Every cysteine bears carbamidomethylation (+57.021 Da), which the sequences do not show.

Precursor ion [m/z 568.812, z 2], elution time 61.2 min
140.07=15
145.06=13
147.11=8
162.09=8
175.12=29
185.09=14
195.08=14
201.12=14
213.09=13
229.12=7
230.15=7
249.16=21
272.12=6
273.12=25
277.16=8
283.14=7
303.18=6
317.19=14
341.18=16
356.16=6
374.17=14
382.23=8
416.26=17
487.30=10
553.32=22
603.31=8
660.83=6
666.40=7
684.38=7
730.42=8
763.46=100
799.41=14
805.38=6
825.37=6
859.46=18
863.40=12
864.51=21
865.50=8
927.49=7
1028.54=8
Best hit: SGQTPLHVAAR
Match confidence: near certain
Modified residues: none
Elemental formula: C48H81N17O15
Intensity explained: 50%
Cleavages seen: 8 of 10
Protein: 60 kDa lysophospholipase (Aspg, O88202)
Residues: 430-440
Precursor neutral mass: 1135.609 Da
Cleavage: one end was not made by the enzyme
Order not fixed by the main ion series: S1-G2
Ion assignments:
b2 145.06
y1 175.12
b3 273.12
y3 317.19
b4-H2O 356.16
b4 374.17
y7^2 382.23
y4 416.26
y5 553.32
y6 666.40
y7 763.46
y8 864.51

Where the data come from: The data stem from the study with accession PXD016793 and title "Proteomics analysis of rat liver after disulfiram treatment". The sample material stems from Rattus norvegicus. Sample conditions: strain: Sprague-Dawley; material: liver; treatment: disulfiram; dose: 100 mg/kg body weight; medium: standard diet; time: 12 weeks. Cleaved with trypsin. These are HCD spectra acquired on Q Exactive.